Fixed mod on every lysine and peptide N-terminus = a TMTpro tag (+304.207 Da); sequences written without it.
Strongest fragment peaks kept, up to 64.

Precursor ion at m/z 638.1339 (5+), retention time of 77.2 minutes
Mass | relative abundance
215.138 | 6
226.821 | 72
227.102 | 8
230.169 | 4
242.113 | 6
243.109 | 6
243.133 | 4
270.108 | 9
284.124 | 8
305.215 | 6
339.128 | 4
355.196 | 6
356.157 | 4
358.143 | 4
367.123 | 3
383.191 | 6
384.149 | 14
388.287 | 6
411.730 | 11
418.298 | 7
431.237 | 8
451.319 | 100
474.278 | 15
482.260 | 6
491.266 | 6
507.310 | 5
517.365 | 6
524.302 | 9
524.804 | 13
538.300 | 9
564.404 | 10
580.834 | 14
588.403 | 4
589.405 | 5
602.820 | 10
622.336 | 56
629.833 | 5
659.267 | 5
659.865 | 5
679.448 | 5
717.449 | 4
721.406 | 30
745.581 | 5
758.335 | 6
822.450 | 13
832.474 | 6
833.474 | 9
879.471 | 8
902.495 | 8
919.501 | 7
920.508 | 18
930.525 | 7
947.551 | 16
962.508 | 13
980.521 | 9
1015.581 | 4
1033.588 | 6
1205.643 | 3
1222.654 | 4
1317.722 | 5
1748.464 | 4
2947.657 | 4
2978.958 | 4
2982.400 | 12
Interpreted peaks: y1 at 451.319 | y2 at 564.404 | y6 at 947.551 | y6++ at 474.278 | b2 at 507.310 | b3 at 622.336 | b4 at 721.406 | b5 at 822.450 | b6 at 879.471 | b7 at 980.521 | b9 at 1222.654 | y5-NH3 at 833.474 | y6-NH3 at 930.525 | b7-H2O at 962.508 | b10-H2O at 1317.722 | internal TI at 215.138 | internal PE at 227.102 | internal IE at 243.133 | internal PGD at 270.108 | internal PEG at 284.124 | internal PEGV at 383.191 | internal PGDN at 384.149 | internal PEGVEM(ox) at 659.267 | tag ion at 305.215
Call: TTDVTGTIELPEGVEM(ox)VM(ox)PGDNIK
Confidence: 90%
PTMs: oxidation on M16 and oxidation on M18; Chemical formula: C124[13C]14H230N28[15N]4O48S2; Error: -0.1 ppm; Explained intensity: 53%; Bond coverage: 10 of 23; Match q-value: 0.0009; Precursor neutral mass: 3185.633 Da

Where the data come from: Protease for the digest: trypsin. The measurements were made on Orbitrap Fusion Lumos.